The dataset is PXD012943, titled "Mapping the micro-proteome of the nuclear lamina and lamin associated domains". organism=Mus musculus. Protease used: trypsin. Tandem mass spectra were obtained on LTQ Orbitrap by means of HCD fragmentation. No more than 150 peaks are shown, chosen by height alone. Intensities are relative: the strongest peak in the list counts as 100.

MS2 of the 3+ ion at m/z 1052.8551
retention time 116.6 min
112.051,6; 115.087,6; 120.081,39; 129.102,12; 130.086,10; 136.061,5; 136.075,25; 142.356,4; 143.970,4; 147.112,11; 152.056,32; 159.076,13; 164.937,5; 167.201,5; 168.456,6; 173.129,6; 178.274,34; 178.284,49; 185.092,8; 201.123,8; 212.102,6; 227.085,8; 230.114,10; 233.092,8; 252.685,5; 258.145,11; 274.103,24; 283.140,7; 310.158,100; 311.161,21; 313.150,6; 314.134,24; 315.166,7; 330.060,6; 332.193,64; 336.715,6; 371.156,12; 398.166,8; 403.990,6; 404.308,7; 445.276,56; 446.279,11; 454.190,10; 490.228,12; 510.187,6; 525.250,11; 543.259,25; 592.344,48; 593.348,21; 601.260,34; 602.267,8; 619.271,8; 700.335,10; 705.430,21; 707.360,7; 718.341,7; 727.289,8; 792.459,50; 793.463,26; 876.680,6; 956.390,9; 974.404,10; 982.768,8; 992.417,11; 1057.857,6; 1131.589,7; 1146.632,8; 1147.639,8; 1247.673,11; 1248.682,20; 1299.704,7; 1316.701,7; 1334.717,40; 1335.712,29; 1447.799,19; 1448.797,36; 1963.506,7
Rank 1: AASADSTTEGTPTDGFTVLSTK(+226.08)SLFLGQK
How sure: 0.40
Other possibilities: none
Precursor neutral mass: 3155.543 Da
Ions assigned:
115.087 a2
120.081 immonium F
129.102 y1-18
130.086 y1-17
147.112 y1
159.076 internal-AS
173.129 internal-TV-28
201.123 internal-TV
212.102 b3-18
230.114 b3
258.145 y2-17
274.103 internal-SAD
283.140 b4-18
314.134 internal-PTD
315.166 y3-17
332.193 y3
371.156 internal-PTDG
398.166 b5-18
445.276 y4
446.279 y4 isotope
525.250 internal-STK(+226.08)-18
543.259 internal-STK(+226.08)
592.344 y5
593.348 y5 isotope
619.271 internal-PTDGFT
705.430 y6
792.459 y7
793.463 y7 isotope
974.404 b11-18
992.417 b11
1146.632 y8
1147.639 y8 isotope
1247.673 y9
1316.701 y10-18
1334.717 y10
1335.712 y10 isotope
1447.799 y11